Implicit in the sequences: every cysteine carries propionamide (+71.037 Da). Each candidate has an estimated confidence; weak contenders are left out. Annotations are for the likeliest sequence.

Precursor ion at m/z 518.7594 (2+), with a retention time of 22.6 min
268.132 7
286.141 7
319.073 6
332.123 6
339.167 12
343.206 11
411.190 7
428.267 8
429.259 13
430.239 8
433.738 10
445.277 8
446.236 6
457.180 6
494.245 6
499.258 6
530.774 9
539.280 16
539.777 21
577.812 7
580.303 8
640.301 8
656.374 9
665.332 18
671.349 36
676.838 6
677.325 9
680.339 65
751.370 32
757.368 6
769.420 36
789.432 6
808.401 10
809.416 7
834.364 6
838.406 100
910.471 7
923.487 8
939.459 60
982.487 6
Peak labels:
* 268.132 = b3-H2O
* 286.141 = b3
* 339.167 = b4-H2O
* 343.206 = y3
* 411.190 = y8-NH3++
* 430.239 = y4
* 499.258 = y5-H2O
* 680.339 = y6
* 751.370 = y7
* 838.406 = y8
* 939.459 = y9
Ranking:
- PTSAYSSPAR: 99%
Explained intensity: 50%
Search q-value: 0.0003
From protein: Heat shock 70 kDa protein 12A (HSPA12A, O43301)
Neutral mass: 1035.504 Da
Order not shown by the fragments: Y5-S6, P8-R10

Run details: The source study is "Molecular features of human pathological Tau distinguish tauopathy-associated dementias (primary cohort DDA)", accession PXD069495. The sample analysed here came from Homo sapiens. The sample: material: cerebral cortex; clinical group: chronic traumatic encephalopathy; extract: sarkosyl-insoluble fraction. Protease used: trypsin. Measured on timsTOF Pro.